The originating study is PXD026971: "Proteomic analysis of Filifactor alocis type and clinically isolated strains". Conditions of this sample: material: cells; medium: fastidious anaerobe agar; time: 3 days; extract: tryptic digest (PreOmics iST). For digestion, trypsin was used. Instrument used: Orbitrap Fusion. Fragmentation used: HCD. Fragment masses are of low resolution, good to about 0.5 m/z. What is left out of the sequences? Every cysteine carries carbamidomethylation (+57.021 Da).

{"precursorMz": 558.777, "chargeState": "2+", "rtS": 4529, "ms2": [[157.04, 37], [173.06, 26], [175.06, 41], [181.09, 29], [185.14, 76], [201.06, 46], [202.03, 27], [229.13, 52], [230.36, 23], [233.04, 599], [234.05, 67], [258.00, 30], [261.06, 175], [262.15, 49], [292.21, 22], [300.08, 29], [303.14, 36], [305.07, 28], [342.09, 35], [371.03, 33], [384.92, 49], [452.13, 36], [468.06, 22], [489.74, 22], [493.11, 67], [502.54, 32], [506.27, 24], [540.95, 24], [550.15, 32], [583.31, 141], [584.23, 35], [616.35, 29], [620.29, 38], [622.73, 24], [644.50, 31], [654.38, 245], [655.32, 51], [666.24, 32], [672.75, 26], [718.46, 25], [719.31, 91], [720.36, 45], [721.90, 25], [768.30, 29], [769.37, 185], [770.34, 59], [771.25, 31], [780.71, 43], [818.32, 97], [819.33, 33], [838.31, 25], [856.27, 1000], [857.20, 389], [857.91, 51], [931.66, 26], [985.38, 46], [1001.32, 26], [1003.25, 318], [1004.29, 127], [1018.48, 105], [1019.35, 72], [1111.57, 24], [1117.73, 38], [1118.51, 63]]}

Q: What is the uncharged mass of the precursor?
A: M = (m/z − 1.00728) × 2 = 1115.539 Da.

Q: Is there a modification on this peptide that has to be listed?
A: No, none to report.

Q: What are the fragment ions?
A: y1 (175.06), y4 (583.31), y5 (654.38), y6 (769.37), y7 (856.27), y8 (1003.25), b2 (261.06), y1-H2O (157.04), y2-NH3 (305.07), y7-H2O (838.31), y8-H2O (985.38), a2 (233.04), a5 (506.27), y4 isotope (584.23), y5 isotope (655.32), y6 isotope (770.34), y7 isotope (857.20), y8 isotope (1004.29)

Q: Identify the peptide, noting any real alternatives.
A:
1. IFSDAFNFR | near certain